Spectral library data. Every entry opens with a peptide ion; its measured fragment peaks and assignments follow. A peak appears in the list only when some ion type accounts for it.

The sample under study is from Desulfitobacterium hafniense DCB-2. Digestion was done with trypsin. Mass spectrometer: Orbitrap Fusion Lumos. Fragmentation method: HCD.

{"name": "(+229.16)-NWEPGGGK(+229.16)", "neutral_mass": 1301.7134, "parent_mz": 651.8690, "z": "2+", "Mz": [959.523, 927.459, 870.438, 813.414, 773.441, 755.431, 659.341, 644.398, 643.355, 642.314, 631.345, 547.345, 530.297, 502.302, 490.323, 433.301, 376.279, 344.216, 316.221, 316.132, 230.172, 159.093], "intensity": [68, 14, 23, 23, 80, 81, 347, 945, 19, 38, 198, 124, 224, 271, 106, 80, 138, 632, 168, 15, 999, 49], "label": ["y7", "b7", "b6", "b5", "y6", "y6-H2O", "b3", "y5", "prec-NH3++", "b3-NH3", "a3", "y4", "b2", "a2", "y3", "y2", "y1", "b1", "a1", "WE internal", "intact tag", "imm W"]}
Confidence: 99%

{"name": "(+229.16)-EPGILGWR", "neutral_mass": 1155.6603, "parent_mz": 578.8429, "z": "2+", "Mz": [798.469, 796.484, 781.444, 739.462, 711.468, 701.415, 626.377, 598.382, 531.309, 514.283, 513.293, 438.275, 418.224, 401.197, 381.253, 359.216, 344.175, 331.221, 268.168, 244.110, 230.172, 216.115, 175.121, 159.093, 158.094, 155.083, 112.088], "intensity": [999, 219, 65, 163, 30, 56, 277, 186, 54, 75, 162, 37, 35, 63, 57, 453, 69, 435, 190, 131, 503, 91, 281, 254, 108, 141, 22], "label": ["y7", "b6", "y7-NH3", "b5", "a5", "y6", "b4", "a4", "y4", "y4-NH3", "b3", "PGILG internal", "y3", "y3-NH3", "PGIL internal", "b1", "y2-NH3", "a1", "PGI internal", "GW internal", "intact tag", "GW-CO internal", "y1", "imm W", "y1-NH3", "PG internal", "imm R-NH3"]}
Confidence: 99%

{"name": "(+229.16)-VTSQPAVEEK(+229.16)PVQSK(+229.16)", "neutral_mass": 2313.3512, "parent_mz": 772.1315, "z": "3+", "Mz": [1170.634, 1144.758, 1041.588, 912.544, 883.517, 836.007, 835.507, 813.475, 787.495, 785.480, 764.952, 764.450, 742.437, 690.441, 645.383, 627.373, 617.388, 591.372, 574.346, 572.883, 526.256, 517.323, 499.313, 489.328, 463.312, 445.302, 430.291, 402.295, 397.212, 376.280, 329.242, 301.246, 268.168, 230.172, 101.072], "intensity": [35, 22, 36, 44, 58, 50, 33, 77, 269, 23, 30, 21, 17, 30, 201, 42, 101, 97, 30, 24, 21, 104, 45, 36, 94, 61, 94, 18, 26, 273, 147, 148, 28, 999, 18], "label": ["b9", "y6", "b8", "b7", "PAVEEK(+229.16) internal", "y11++ M+1", "y11++", "b6", "y5", "a6", "b10++ M+1", "b10++", "b5", "y4", "b4", "b4-H2O", "a4", "y3", "y3-NH3", "y6++", "PAVEE internal", "b3", "b3-H2O", "a3", "y2", "y2-H2O", "b2", "a2", "PAVE internal", "y1", "b1", "a1", "PAV internal", "intact tag", "imm Q"]}
Confidence: 99%

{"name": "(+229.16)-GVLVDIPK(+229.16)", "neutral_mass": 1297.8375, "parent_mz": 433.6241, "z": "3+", "Mz": [713.446, 701.446, 695.432, 598.418, 586.418, 570.423, 499.349, 473.333, 471.354, 386.264, 376.279, 359.254, 358.268, 287.194, 259.199, 237.170, 230.172, 215.104], "intensity": [999, 13, 11, 183, 18, 39, 569, 993, 76, 424, 595, 14, 171, 123, 18, 287, 509, 42], "label": ["b5", "y4", "b5-H2O", "b4", "y3", "a4", "b3", "y2", "a3", "b2", "y1", "y1-NH3", "a2", "b1", "a1", "y2++", "intact tag", "VD internal"]}
Confidence: 99%

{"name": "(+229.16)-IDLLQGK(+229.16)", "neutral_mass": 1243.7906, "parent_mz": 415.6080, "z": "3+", "Mz": [684.456, 656.461, 571.371, 561.361, 544.335, 543.376, 543.347, 458.286, 433.301, 376.280, 343.258, 315.262, 230.172, 217.154, 101.072], "intensity": [43, 23, 348, 127, 134, 99, 13, 999, 337, 108, 54, 36, 141, 16, 36], "label": ["b4", "a4", "b3", "y3", "y3-NH3", "a3", "y3-H2O", "b2", "y2", "y1", "b1", "a1", "intact tag", "y2++", "imm Q"]}
Confidence: 98%